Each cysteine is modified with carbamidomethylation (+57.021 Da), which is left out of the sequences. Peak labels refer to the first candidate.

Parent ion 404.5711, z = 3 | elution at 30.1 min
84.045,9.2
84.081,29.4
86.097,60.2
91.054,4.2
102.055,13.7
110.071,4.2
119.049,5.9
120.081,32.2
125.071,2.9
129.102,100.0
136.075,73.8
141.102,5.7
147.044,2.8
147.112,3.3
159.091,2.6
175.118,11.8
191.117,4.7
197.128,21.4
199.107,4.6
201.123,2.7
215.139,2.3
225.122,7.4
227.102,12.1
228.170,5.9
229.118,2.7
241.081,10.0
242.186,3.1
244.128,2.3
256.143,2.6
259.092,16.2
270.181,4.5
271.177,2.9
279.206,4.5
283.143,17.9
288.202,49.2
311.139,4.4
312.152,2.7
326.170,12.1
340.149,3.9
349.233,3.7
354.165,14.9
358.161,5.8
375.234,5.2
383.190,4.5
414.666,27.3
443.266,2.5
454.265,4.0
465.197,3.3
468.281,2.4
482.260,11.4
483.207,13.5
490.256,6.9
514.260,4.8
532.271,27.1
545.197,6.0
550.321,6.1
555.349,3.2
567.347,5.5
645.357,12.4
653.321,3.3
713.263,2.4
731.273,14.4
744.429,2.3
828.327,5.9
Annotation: imm. E-H2O = 84.045, imm. K-NH3 = 84.081, imm. L/I = 86.097, imm. E = 102.055, y1 = 175.118, b2 = 242.186, y2-NH3 = 271.177, y2 = 288.202, int. PEV = 326.170, int. LED-H2O = 340.149, int. LED = 358.161, int. KPEV = 454.265, b4 = 468.281, y4-H2O = 514.260, y4 = 532.271, b5-NH3 = 550.321, b5 = 567.347, y5 = 645.357, y6 = 744.429
Peptide matches:
- LKPEVLEDLR [firm, 99%]
Chemical formula: C54H94N14O17
Calculated monoisotopic mass: 1210.6921 Da
Error: -0.5 ppm
Bonds covered: 6 of 9
Measured neutral mass: 1210.691 Da

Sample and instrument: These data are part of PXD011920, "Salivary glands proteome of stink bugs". Recorded for this sample: material: salivary glands (mature females); extract: soluble protein, trypsin digest. The peptides come from proteins digested with trypsin. MS instrument: Q Exactive Plus.